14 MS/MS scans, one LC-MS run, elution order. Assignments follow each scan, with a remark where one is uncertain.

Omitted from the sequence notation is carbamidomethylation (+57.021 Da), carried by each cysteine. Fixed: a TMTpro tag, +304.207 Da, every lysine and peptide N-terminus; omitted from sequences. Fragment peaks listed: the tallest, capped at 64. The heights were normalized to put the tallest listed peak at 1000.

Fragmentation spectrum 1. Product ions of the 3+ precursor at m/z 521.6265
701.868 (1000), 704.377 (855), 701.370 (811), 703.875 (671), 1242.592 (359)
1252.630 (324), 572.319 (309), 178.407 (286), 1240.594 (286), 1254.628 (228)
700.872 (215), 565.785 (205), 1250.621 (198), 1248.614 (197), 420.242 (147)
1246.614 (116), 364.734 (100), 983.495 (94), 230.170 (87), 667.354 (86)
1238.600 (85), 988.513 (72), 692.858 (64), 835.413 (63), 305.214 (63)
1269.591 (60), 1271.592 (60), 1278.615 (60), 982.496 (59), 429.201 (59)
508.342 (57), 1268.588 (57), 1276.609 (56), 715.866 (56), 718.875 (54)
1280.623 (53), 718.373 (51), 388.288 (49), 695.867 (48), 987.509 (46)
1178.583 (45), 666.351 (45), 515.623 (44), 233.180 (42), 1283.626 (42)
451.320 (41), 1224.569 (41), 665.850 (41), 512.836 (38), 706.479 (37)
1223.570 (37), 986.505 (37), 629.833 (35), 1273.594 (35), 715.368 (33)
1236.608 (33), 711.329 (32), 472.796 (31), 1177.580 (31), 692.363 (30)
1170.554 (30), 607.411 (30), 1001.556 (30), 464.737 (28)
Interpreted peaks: y1 (451.320), y2 (508.342), y3 (607.411), y4 (706.479), y7 (1001.556), y9++ (572.319), b1 (420.242), precursor-H2O+++ (515.623), tag ion (305.214)
Putative peptide: DAASGEVVGK and a sodium ion in place of a proton (+21.982 Da), position not fixed by the fragments, 40%

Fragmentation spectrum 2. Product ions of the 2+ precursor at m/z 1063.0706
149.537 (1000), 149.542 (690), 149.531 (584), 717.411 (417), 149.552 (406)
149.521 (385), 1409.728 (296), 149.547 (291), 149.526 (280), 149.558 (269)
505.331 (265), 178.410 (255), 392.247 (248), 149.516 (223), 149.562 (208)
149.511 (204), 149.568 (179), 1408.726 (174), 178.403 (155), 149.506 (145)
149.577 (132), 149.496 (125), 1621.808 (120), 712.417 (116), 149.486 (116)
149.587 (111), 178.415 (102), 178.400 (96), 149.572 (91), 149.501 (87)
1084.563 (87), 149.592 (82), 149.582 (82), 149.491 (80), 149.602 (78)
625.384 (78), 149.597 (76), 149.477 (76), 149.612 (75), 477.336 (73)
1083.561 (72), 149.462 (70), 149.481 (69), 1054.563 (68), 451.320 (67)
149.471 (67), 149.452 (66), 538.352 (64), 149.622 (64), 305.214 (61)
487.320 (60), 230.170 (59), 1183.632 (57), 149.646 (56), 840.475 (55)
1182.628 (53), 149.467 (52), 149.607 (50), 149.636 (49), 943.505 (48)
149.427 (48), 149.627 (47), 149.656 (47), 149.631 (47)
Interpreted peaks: y1 (451.320), y2 (538.352), y3 (625.384), y4 (712.417), y5 (840.475), y7 (1083.561), y8 (1182.628), y10 (1408.726), b1 (392.247), b2 (505.331), b4 (717.411), b6 (943.505), b2-H2O (487.320), a2 (477.336), precursor-NH3++ (1054.563), tag ion (305.214), y7 iso1 (1084.563), y8 iso1 (1183.632), y10 iso1 (1409.728)
Putative peptide: SLPDPEVNEQSSSK, 99%
Calculated mass: 2124.1196 Da
Explained intensity: 24%
Peptide ends: one end was not made by the enzyme

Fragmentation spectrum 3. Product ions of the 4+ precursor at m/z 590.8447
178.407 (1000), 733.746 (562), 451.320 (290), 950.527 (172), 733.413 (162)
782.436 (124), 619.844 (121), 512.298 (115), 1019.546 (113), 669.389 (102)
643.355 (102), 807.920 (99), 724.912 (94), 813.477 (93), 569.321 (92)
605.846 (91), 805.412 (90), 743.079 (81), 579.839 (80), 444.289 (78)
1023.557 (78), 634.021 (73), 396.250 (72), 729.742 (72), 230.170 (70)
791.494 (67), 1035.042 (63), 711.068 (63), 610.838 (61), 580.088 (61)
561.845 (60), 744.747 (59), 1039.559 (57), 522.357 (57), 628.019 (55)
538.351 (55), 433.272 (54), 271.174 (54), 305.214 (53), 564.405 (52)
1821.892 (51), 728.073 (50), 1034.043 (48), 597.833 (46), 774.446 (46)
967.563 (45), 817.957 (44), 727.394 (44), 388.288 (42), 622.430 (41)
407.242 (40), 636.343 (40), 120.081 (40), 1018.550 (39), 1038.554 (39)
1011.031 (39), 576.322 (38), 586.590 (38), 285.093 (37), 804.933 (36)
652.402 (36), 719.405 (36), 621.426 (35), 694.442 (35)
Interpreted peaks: nothing assigned
Putative peptide: not identified

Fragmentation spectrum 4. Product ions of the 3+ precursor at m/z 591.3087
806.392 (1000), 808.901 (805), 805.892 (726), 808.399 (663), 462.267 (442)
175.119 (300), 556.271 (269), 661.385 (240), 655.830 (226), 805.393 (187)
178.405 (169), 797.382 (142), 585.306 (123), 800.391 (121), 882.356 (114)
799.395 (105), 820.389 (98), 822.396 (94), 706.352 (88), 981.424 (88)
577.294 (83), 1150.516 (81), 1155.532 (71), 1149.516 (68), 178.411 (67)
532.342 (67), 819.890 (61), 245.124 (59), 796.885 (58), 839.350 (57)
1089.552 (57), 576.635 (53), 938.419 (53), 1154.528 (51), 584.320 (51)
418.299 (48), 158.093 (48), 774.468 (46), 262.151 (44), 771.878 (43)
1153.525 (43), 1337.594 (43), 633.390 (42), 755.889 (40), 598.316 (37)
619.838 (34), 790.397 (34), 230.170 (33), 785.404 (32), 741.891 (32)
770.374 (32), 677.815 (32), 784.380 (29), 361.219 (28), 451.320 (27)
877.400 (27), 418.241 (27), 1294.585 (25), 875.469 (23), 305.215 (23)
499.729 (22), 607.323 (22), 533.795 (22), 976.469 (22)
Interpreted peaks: nothing assigned
Putative peptide: no reliable match

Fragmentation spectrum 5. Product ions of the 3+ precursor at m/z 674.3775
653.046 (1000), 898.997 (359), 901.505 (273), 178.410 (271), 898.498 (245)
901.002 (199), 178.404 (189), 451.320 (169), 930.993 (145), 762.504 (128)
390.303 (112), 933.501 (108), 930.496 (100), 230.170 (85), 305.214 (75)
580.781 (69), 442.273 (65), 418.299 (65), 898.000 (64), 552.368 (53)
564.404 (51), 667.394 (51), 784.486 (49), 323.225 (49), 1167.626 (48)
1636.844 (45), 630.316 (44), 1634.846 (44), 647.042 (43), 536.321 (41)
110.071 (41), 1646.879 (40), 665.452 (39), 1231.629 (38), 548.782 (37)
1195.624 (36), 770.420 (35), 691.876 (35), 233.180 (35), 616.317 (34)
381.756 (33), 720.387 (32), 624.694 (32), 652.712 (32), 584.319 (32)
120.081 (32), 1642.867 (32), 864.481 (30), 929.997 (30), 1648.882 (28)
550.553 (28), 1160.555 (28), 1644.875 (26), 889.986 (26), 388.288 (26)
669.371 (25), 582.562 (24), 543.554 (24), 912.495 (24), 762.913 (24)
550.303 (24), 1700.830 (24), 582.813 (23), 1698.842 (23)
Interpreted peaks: y1 (451.320), y2 (564.404), y3 (665.452), y4 (762.504), y4++ (381.756), b1 (418.299), b7 (1160.555), y10-NH3++ (720.387), b8-CH4SO (1195.624), a1 (390.303), precursor-CH4SO+++ (653.046), tag ion (305.214)
Putative peptide: IM[Oxidation]QQETSVPTLK + a sodium ion in place of a proton (+21.982 Da) (site open), 40%

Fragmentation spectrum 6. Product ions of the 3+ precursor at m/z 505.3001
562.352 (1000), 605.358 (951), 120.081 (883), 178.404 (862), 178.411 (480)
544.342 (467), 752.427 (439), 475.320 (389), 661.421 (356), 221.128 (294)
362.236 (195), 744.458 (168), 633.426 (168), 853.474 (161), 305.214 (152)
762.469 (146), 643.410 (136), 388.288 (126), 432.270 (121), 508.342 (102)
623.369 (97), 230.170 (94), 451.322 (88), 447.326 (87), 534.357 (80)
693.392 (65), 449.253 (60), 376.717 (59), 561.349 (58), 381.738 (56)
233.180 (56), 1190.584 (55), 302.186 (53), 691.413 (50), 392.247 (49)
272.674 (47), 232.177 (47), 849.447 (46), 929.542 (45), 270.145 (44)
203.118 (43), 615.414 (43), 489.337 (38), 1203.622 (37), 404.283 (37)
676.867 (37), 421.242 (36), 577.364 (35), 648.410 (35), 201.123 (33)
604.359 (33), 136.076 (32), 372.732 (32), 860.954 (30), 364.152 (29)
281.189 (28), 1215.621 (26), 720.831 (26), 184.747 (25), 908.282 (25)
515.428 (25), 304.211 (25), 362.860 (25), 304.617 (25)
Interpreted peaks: y1 (451.322), y2 (508.342), y3 (605.358), y4 (752.427), y4++ (376.717), y5 (853.474), b1 (362.236), b2 (475.320), b3 (562.352), b4 (661.421), b5 (762.469), b3-H2O (544.342), b4-H2O (643.410), b5-H2O (744.458), a2 (447.326), a3 (534.357), a4 (633.426), internal LS (201.123), imm F (120.081), tag ion (305.214)
Putative peptide: GLSVTFD[Dehydrated]GK, 90%
Calculated mass: 1512.8797 Da
Explained intensity: 63%

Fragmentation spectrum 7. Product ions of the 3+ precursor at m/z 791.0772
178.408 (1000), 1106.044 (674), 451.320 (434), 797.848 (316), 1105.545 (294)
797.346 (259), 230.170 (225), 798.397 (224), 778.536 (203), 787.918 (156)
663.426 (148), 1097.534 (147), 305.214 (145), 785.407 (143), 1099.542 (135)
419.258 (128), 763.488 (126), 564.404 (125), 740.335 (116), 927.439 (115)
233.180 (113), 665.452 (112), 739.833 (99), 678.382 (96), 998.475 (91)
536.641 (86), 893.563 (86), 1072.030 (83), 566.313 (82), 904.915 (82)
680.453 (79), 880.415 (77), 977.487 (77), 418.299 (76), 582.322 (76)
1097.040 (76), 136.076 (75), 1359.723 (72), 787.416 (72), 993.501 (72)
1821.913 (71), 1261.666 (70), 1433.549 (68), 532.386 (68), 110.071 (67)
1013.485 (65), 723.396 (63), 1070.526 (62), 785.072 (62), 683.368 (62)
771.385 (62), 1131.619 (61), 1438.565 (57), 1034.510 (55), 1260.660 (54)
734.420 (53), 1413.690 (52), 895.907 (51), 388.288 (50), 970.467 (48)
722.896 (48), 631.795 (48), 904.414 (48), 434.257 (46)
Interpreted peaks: y1 (451.320), y2 (564.404), y3 (665.452), y4 (778.536), y7 (1131.619), y7++ (566.313), y8 (1260.660), y10++ (722.896), y11++ (787.416), b1 (419.258), b2 (582.322), b3 (683.368), b4 (798.397), b5 (927.439), b6 (998.475), precursor-H2O+++ (785.072), precursor-NH3+++ (785.407), imm Y (136.076), tag ion (305.214), y10++ iso1 (723.396), y8 iso1 (1261.666)
Putative peptide: NYTDEAIETDDLTIK + a sodium ion in place of a proton (+21.982 Da) (site open), 90%

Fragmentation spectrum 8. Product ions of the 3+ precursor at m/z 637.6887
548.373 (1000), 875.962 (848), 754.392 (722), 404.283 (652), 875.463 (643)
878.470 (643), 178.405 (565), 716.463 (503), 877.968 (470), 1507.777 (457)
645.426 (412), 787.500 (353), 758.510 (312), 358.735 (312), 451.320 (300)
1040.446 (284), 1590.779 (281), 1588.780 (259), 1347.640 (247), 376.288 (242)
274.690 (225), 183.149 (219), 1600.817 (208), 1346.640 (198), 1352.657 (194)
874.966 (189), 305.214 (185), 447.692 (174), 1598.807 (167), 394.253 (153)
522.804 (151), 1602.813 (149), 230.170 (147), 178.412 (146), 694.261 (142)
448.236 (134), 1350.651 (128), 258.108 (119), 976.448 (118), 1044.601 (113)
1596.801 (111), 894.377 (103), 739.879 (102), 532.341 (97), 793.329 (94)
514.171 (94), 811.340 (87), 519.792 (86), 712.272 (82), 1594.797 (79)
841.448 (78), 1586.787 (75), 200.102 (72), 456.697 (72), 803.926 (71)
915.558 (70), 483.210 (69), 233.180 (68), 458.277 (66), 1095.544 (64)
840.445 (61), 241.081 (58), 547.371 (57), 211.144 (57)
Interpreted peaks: nothing assigned
Putative peptide: none found

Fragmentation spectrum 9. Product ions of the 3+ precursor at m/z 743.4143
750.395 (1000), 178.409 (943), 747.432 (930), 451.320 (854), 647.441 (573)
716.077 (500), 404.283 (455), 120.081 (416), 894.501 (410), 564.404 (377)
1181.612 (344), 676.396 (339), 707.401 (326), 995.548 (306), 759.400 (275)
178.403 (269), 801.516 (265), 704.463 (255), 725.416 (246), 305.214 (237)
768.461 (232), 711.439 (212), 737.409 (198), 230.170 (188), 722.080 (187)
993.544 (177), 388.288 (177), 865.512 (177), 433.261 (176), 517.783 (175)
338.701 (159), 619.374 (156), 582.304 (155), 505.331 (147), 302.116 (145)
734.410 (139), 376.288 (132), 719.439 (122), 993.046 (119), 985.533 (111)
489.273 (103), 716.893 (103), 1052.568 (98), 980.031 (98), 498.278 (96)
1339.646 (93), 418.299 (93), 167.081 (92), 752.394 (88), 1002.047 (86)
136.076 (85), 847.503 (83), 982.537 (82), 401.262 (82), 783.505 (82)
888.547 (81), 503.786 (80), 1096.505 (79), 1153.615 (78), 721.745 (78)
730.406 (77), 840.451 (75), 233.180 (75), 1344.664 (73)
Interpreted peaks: y1 (451.320), y2 (564.404), y3 (711.439), y4 (768.461), y5 (865.512), y5++ (433.261), b1 (404.283), b2 (505.331), b3 (619.374), b4 (676.396), b5 (747.432), b6 (894.501), b7 (995.548), b8 (1052.568), b9 (1181.612), y3-CH4SO (647.441), y4-CH4SO (704.463), y5-CH4SO (801.516), y5-CH4SO++ (401.262), b5-NH3 (730.406), a1 (376.288), a5 (719.439), a9 (1153.615), precursor-CH4SO+++ (722.080), precursor-H2O+++ (737.409), internal S[Dehydrated]P (167.081), internal PGM[Oxidation] (302.116), imm F (120.081), tag ion (305.214)
Putative peptide: VTNGAFTGEIS[Dehydrated]PGM[Oxidation]IK, 75%; or VTNGAFTGE[Dehydrated]ISPGM[Oxidation]IK, 10%
The fragments leave the site open.

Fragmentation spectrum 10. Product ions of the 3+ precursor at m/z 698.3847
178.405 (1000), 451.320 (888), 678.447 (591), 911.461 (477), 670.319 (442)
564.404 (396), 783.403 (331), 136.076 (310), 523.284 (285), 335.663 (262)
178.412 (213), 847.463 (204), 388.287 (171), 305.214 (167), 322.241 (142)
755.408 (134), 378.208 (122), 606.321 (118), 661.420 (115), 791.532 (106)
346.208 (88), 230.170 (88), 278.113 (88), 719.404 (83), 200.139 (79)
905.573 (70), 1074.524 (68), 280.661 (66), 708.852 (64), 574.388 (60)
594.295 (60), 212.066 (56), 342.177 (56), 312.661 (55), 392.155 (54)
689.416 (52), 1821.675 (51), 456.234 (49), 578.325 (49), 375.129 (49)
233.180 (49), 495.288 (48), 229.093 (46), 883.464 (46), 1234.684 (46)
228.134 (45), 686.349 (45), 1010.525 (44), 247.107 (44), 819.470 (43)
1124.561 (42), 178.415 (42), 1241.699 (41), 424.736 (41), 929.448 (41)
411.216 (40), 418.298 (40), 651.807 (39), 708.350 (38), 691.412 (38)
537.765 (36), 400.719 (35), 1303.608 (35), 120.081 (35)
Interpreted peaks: y1 (451.320), y2 (564.404), y3 (678.447), y4 (791.532), y5 (905.573), b1 (523.284), b2 (670.319), b3 (783.403), b4 (911.461), b5 (1074.524), y3-NH3 (661.420), b2-CH4SO (606.321), b3-CH4SO (719.404), b4-CH4SO (847.463), b5-CH4SO (1010.525), a1 (495.288), a3 (755.408), a4 (883.464), internal NL-CO (200.139), internal NL (228.134), internal NN (229.093), internal YN (278.113), internal NNL (342.177), internal YNN (392.155), imm Y (136.076), tag ion (305.214)
Putative peptide: W[Dioxidation]M[Oxidation]IQYNNLNLK, 90%
Calculated mass: 2092.1272 Da
Explained intensity: 60%

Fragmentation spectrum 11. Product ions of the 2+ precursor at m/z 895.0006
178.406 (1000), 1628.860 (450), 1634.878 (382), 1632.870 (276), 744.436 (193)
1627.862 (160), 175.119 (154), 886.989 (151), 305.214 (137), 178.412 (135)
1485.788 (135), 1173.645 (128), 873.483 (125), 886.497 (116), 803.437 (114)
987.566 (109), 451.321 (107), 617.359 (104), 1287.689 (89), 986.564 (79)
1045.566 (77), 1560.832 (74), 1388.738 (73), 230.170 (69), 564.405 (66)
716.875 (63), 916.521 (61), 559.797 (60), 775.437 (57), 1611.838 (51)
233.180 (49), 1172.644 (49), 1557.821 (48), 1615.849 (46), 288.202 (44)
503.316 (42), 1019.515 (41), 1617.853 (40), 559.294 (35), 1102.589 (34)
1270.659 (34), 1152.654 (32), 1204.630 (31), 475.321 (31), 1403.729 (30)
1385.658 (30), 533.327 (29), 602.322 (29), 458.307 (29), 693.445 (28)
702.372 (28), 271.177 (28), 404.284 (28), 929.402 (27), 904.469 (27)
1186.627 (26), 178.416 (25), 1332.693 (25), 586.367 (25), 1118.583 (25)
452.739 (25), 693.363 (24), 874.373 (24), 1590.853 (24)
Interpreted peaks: y1 (175.119), y2 (288.202), y4 (458.307), y5 (586.367), y7 (744.436), y8 (873.483), y9 (986.564), y10 (1172.644), b2 (503.316), b3 (617.359), b4 (803.437), b5 (916.521), b6 (1045.566), b7 (1102.589), y2-NH3 (271.177), a2 (475.321), tag ion (305.214)
Putative peptide: PTNWIEGTQAVLR, 99%
Calculated mass: 1787.9855 Da
Explained intensity: 23%

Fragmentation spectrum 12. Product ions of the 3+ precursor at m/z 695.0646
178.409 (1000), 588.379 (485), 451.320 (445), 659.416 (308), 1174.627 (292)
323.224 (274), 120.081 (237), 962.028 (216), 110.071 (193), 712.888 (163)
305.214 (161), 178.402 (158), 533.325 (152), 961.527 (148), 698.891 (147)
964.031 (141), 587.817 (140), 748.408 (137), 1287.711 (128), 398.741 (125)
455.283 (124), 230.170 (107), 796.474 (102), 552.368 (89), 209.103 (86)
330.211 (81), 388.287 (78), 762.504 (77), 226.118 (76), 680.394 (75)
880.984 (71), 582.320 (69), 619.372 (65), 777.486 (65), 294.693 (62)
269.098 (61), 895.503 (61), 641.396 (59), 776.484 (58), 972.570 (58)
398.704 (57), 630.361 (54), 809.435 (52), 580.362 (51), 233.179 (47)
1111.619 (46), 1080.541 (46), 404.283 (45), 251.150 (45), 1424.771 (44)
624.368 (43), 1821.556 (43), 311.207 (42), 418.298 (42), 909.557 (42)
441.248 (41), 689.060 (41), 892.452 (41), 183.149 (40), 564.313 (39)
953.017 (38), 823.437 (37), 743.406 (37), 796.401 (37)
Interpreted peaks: y1 (451.320), y2 (588.379), y2++ (294.693), y3 (659.416), y3++ (330.211), y4 (796.474), y4++ (398.741), y5 (909.557), y5++ (455.283), y7 (1111.619), b7 (972.570), b9 (1174.627), b10 (1287.711), b11 (1424.771), b11++ (712.888), b12++ (748.408), precursor-H2O+++ (689.060), imm H (110.071), tag ion (305.214)
Putative peptide: PGALSELSDLHAHK, 90%
Calculated mass: 2082.1719 Da
Explained intensity: 40%
Peptide ends: one end was not made by the enzyme

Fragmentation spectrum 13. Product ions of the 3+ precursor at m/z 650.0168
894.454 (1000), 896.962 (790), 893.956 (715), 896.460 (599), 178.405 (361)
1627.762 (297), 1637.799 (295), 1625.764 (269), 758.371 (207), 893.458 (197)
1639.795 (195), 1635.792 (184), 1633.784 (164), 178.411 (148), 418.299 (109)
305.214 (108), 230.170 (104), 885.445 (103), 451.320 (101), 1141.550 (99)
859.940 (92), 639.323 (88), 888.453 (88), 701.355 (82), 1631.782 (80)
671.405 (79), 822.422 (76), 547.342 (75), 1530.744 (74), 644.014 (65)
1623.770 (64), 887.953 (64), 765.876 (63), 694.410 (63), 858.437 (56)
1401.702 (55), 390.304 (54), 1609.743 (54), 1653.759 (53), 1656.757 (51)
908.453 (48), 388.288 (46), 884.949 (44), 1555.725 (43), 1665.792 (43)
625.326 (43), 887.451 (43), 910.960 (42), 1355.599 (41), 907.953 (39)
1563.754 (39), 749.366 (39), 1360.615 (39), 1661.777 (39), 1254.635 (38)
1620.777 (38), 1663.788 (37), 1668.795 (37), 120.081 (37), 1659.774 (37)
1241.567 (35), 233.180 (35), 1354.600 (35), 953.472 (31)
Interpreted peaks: y1 (451.320), y3 (671.405), y4 (822.422), y5 (953.472), y7 (1141.550), y8 (1254.635), y9 (1401.702), y9++ (701.355), y10 (1530.744), y10++ (765.876), b1 (418.299), b2 (547.342), b3 (694.410), a1 (390.304), precursor-H2O+++ (644.014), imm F (120.081), tag ion (305.214)
Putative peptide: IEFISTMEGYK with a sodium ion in place of a proton (+21.982 Da); the site is not settled, 40%

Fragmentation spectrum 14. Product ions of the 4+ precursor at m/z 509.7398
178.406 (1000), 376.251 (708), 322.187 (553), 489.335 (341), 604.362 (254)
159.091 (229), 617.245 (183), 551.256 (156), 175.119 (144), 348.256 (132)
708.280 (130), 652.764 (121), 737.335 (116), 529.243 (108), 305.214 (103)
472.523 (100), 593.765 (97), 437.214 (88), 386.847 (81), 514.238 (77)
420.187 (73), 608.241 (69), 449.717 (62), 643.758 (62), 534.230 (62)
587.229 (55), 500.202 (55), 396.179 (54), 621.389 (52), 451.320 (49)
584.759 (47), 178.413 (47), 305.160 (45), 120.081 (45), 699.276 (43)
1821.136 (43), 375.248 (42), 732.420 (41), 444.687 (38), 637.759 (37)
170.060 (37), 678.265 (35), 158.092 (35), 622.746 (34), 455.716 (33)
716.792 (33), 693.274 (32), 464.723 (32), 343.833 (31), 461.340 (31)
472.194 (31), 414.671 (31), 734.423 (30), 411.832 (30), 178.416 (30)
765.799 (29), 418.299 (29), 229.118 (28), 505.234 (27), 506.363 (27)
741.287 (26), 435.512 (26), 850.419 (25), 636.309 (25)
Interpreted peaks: y1 (175.119), y2 (322.187), y3 (437.214), y4 (551.256), y5 (737.335), y6 (850.419), y9++ (617.245), y10++ (652.764), y11++ (716.792), b1 (376.251), b2 (489.335), b3 (604.362), b4 (732.420), y1-NH3 (158.092), y2-NH3 (305.160), y3-NH3 (420.187), y4-NH3 (534.230), y9-H2O++ (608.241), y10-H2O++ (643.758), y11-NH3++ (708.280), y12-NH3++ (765.799), a1 (348.256), a2 (461.340), precursor-H2O++++ (505.234), internal LD (229.118), internal IWND (529.243), imm F (120.081), imm W (159.091), tag ion (305.214)
Putative peptide: ALDQASEEIWNDFR with a calcium ion in place of two protons (+37.947 Da) (unlocalised), 90%

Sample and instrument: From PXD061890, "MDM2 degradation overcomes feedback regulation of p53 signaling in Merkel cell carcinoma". The sample comes from Homo sapiens. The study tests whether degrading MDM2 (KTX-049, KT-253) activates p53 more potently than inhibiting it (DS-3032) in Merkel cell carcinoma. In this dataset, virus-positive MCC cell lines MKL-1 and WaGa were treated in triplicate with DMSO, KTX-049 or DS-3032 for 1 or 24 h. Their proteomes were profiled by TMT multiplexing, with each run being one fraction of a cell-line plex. Digested with trypsin. Fragmentation: HCD; instrument: Orbitrap Fusion Lumos.